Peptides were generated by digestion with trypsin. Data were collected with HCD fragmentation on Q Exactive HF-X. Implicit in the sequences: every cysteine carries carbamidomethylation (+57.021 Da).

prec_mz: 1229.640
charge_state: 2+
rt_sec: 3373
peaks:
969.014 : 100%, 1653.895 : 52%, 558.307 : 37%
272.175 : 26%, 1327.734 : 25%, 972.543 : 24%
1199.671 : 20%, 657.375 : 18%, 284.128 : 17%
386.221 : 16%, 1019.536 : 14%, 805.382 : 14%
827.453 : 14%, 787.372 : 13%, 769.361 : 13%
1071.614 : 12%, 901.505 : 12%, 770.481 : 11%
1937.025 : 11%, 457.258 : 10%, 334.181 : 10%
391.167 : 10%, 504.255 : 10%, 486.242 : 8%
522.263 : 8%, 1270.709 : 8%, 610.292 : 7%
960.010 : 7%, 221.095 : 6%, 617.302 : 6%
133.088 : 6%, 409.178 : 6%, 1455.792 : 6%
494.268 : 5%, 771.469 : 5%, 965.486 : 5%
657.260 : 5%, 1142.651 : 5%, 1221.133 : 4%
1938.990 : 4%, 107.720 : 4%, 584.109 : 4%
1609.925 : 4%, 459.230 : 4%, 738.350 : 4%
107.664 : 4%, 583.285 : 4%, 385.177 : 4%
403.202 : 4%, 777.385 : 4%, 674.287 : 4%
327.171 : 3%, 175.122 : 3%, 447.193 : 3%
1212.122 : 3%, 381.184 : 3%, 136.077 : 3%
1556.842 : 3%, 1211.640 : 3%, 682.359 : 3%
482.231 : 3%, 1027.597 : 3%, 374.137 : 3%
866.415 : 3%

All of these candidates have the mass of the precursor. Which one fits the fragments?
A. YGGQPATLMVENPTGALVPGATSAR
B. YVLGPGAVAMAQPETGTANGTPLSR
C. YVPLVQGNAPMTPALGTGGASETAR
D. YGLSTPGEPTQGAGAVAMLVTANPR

Option D, YGLSTPGEPTQGAGAVAMLVTANPR. The matched b and y ions number 2 for A, 1 for B, 1 for C and 24 for D.

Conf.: 99%
Fragment assignments: y20++ at 969.01, y17 at 1653.90, y5 at 558.31, y2 at 272.18, y14 at 1327.73, y9 at 972.54, y12 at 1199.67, y6 at 657.38, int PGE at 284.13, y3 at 386.22, y21++ at 1019.54, b8 at 805.38, y17++ at 827.45, b8-H2O at 787.37, y10 at 1071.61, y8 at 901.51, y20 at 1937.03, y4 at 457.26, b3 at 334.18, b5-H2O at 504.26, b5 at 522.26, y13 at 1270.71, int PGEPTQ at 610.29, y20-H2O++ at 960.01, b2 at 221.10, y15 at 1455.79, a5 at 494.27, y11 at 1142.65, prec-NH3++ at 1221.13, int TPGE at 385.18, b4-H2O at 403.20, a8 at 777.39, int PTQ at 327.17, y1 at 175.12, int PGEP at 381.18, Y immonium at 136.08, y16 at 1556.84, int PGEPT at 482.23